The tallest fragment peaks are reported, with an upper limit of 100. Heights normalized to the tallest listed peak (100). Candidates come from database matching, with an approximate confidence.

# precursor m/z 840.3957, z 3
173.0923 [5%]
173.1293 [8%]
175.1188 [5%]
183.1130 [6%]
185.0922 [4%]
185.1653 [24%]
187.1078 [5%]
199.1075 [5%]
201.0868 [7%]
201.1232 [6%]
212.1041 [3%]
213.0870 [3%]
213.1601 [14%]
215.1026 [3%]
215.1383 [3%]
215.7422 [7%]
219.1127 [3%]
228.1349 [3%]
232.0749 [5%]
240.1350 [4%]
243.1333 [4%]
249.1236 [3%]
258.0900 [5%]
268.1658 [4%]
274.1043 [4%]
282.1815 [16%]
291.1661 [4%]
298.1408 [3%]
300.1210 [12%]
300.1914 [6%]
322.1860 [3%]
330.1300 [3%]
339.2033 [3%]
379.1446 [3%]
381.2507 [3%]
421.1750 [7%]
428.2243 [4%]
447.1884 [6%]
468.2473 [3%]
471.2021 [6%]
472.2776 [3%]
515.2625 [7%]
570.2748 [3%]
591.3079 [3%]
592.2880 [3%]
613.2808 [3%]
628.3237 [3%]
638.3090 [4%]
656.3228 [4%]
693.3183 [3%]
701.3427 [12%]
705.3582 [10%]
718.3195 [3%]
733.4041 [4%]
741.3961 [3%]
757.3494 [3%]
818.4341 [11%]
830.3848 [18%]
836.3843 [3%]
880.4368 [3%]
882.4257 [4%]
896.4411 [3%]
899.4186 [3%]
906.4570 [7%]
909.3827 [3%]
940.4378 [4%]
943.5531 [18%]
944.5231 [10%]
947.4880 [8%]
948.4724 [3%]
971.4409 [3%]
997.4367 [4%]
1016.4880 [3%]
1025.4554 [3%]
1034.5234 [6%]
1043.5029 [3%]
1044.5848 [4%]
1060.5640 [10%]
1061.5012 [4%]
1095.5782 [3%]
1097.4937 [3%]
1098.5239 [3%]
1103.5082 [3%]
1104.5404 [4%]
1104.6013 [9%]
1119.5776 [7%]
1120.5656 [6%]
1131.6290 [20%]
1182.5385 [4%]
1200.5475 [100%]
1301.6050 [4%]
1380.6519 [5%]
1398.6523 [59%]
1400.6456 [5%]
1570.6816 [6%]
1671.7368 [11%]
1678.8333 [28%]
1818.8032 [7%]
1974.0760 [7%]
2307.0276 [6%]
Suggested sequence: VLSVAC(cam)AFTGDPTPC(cam)IEWSHSGK (99%)
PTMs: carbamidomethylation on C6 and carbamidomethylation on C15
Chemical formula: C110H167N29O35S2
Theoretical neutral mass: 2518.1621 Da
Precursor error: +1.3 ppm
Matched intensity: 54%
Organism: Danio rerio
Residues whose order the peaks leave open: V1-L2, V4-A5, C6-A7, C15-I16, S21-K23
Matched peaks: 173.1293 -> int(LS-CO), 183.1130 -> int(LS-H2O), 185.0922 -> int(DP-CO), 185.1653 -> a_2+, 187.1078 -> y_2-NH3+, 199.1075 -> int(PT), 201.1232 -> int(LS), 213.0870 -> int(DP), 213.1601 -> b_2+, 215.1383 -> int(IE-CO), 219.1127 -> int(AF), 232.0749 -> int(AC(cam)), 243.1333 -> int(IE), 249.1236 -> y_5-H2O++, 258.0900 -> int(PC(cam)), 274.1043 -> int(TGD), 282.1815 -> b_3-H2O+, 291.1661 -> y_3+, 300.1914 -> b_3+, 379.1446 -> int(C(cam)AF), 381.2507 -> b_4-H2O+, 421.1750 -> int(FTGD), 428.2243 -> y_4+, 515.2625 -> y_5+, 701.3427 -> y_6+, 757.3494 -> y_13++, 830.3848 -> y_7+, 836.3843 -> y_15++, 1025.4554 -> y_18++, 1103.5082 -> y_9+, 1182.5385 -> y_10-H2O+, 1200.5475 -> y_10+, 1301.6050 -> y_11+, 1380.6519 -> y_12-H2O+, 1398.6523 -> y_12+, 1570.6816 -> y_14+, 1671.7368 -> y_15+, 1818.8032 -> y_16+, 2307.0276 -> y_21+

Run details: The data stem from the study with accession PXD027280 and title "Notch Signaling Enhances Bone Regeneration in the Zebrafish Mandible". The sample comes from Danio rerio. The study asks how Notch signaling affects bone regeneration after mandibular injury in zebrafish, using pharmacological Notch inhibition and conditional transgenic Notch stimulation. Proteomics of the regenerating mandible tissue was used to examine how Notch shapes the metabolic landscape of the callus. Sample conditions: material: regenerating mandible tissue. The protease here was trypsin. Tandem mass spectra were obtained on Q Exactive HF. Note that fragments of known charge are reported as if singly charged.